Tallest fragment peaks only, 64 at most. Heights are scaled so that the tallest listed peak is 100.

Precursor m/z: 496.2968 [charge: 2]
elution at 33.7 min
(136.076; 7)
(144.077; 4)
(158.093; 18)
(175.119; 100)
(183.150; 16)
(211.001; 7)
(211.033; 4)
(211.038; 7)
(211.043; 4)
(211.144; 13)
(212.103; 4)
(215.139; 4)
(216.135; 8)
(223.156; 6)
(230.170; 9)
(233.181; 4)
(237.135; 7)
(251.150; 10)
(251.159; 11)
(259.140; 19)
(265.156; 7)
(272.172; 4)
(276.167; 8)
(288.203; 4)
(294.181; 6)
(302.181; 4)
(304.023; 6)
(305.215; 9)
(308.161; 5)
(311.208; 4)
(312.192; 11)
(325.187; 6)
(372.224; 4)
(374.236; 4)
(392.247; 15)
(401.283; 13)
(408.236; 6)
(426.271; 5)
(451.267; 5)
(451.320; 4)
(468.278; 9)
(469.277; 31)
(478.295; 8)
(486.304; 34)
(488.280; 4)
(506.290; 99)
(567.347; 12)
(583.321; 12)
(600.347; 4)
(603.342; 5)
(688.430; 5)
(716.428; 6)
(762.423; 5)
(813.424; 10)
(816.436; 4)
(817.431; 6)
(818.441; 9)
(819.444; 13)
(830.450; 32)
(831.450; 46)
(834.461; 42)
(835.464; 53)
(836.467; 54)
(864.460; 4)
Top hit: [+304.2071]-SGGPITR (confidence 90%)
Modifications: a TMTpro tag on the N-terminus
Calculated monoisotopic mass: 990.5783 Da
Error: +0.8 ppm
Bonds covered: 5 of 6
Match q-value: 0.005
Organism: Rattus norvegicus
Precursor neutral mass: 990.579 Da
Stretches of unproven order: none
Peak assignments:
158.093: y1-NH3
175.119: y1
183.150: internal PI-CO
211.144: internal PI
212.103: internal GGP
215.139: internal IT
259.140: y2-NH3
276.167: y2
294.181: internal PIT-H2O
305.215: cleaved tag
312.192: internal PIT
325.187: internal GGPI
372.224: y3-NH3
392.247: b1
469.277: y4-NH3
478.295: a3
486.304: y4
488.280: b3-H2O
506.290: b3
583.321: y6-NH3
600.347: y6
603.342: b4
688.430: a5
716.428: b5

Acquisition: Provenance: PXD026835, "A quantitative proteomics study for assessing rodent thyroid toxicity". Sample: Rattus norvegicus. Experimental condition: strain: Wistar (RjHan:WI), male; material: liver; fraction: 1. Protease for the digest: trypsin. Data were collected with HCD fragmentation on Q Exactive HF.